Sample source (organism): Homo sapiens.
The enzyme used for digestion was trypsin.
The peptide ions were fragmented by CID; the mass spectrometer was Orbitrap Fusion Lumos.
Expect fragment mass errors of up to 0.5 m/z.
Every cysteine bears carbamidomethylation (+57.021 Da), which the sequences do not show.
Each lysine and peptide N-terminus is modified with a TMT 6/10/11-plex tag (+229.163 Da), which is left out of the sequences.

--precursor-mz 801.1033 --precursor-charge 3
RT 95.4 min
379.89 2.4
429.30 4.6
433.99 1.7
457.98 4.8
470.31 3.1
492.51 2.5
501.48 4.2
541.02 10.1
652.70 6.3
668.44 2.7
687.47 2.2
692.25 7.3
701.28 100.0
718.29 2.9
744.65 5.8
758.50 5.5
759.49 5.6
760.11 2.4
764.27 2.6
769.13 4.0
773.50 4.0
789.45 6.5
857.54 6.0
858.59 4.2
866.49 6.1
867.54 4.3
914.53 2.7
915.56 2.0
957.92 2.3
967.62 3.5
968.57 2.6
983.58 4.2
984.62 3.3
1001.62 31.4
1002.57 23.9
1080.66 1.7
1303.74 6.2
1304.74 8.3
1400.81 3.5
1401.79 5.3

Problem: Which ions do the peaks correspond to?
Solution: y4 at 470.31; y6 +PT at 668.44; y8 +PT at 866.49; y9 +T at 967.62; y13 at 1303.74; y13(2+) at 652.70; y14 +P at 1400.81; y14(2+) at 701.28; y15(2+) +S at 744.65; b5 at 687.47; b6 +A at 758.50; b7 +V at 857.54; b8 +G at 914.53; b9 +S at 1001.62; b9-H2O at 983.58; b10-H2O at 1080.66; b10-H2O(2+) at 541.02; b15-H2O(2+) at 759.49; b7 iso1 at 858.59; b8 iso1 at 915.56; y9 iso1 at 968.57; b9-H2O iso1 at 984.62; b9 iso1 at 1002.57

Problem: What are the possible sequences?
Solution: GSLAEAVGSPPPAATPTPTPPTR, 99%

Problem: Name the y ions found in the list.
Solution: y4, y6, y8, y9, y13, y14 and y15.

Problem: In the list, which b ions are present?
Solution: b5, b6, b7, b8 and b9.

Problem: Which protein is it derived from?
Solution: Epsin-1 (EPN1, Q9Y6I3), residues 446 to 468.